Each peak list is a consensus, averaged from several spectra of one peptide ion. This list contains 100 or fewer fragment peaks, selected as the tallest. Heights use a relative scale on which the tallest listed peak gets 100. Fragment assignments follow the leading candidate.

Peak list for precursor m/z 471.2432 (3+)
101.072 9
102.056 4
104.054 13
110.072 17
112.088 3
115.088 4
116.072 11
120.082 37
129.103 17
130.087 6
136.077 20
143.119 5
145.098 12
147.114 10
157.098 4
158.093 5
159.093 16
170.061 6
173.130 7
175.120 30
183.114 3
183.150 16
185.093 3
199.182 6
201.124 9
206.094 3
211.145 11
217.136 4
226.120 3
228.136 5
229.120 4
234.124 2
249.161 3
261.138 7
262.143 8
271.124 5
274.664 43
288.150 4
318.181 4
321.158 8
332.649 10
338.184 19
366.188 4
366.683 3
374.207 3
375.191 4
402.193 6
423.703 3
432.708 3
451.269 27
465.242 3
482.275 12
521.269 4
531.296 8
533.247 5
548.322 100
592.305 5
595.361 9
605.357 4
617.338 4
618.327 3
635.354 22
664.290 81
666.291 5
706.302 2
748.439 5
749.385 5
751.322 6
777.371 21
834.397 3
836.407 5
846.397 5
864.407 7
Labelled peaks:
* 175.12 = y1 +R
* 338.18 = y2 +Y
* 451.27 = y3 +L
* 548.32 = y4 +P
* 274.66 = y4++
* 635.35 = y5 +S
* 318.18 = y5++
* 748.44 = y6 +L
* 288.15 = b2 +MR
* 402.19 = b3 +N
* 664.29 = b5 +FD
* 332.65 = b5++
* 777.37 = b6 +L
* 864.41 = b7 +S
* 432.71 = b7++
* 158.09 = y1-NH3
* 321.16 = y2-NH3
* 531.30 = y4-NH3
* 617.34 = y5-H2O
* 618.33 = y5-NH3
* 271.12 = b2-NH3
* 846.40 = b7-H2O
* 423.70 = b7-H2O++
* 749.39 = a6
* 836.41 = a7
* 465.24 = precursor-H2O+++
* 157.10 = SP-CO internal
* 173.13 = LS-CO internal
* 183.11 = LS-H2O internal
* 183.15 = PL-CO internal
* 185.09 = SP internal
* 201.12 = LS internal
* 211.15 = PL internal
* 229.12 = DL internal
* 374.21 = PLY internal
* 533.25 = RNFD internal
* 104.05 = imm(M)
* 112.09 = imm(R-NH3)
* 120.08 = imm(F)
* 136.08 = imm(Y)
Interpretation: MRNFDLSPLYR, 99%
Mods: none; Elemental formula: C63H98N18O17S; Theoretical neutral mass: 1410.7078 Da; Matched intensity: 72%; Bond coverage: 8 of 10; Source protein: Small heat shock protein IbpA (ibpA, P0C054)

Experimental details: Taxonomy: Escherichia coli. Precursor fragmentation: HCD.